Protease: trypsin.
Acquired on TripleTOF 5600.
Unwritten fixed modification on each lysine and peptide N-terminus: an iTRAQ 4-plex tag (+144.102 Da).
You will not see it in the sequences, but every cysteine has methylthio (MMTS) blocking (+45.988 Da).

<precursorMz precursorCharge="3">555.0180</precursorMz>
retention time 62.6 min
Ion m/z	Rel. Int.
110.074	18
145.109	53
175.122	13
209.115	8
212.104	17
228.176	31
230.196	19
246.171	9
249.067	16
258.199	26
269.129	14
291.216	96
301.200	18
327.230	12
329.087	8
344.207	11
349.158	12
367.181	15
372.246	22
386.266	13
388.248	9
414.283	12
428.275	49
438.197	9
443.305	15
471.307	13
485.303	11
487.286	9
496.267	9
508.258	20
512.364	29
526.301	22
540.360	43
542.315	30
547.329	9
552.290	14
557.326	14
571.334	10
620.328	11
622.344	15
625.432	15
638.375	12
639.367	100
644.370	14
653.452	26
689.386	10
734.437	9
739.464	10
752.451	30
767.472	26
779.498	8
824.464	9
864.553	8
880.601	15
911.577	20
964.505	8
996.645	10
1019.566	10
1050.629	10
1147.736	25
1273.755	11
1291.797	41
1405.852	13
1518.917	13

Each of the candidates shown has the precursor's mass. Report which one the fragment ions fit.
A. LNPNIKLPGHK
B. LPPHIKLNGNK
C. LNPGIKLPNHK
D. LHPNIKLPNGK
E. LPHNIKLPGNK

C, LNPGIKLPNHK.

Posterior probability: 99%
Peak identities:
291.216: y1
428.275: y2
542.315: y3
639.367: y4
752.451: y5
1291.797: y9
1405.852: y10
526.301: b4
911.577: b6
622.344: y4-NH3
230.196: a1
540.360: int. PGIK
110.074: Imm-H
145.109: intact tag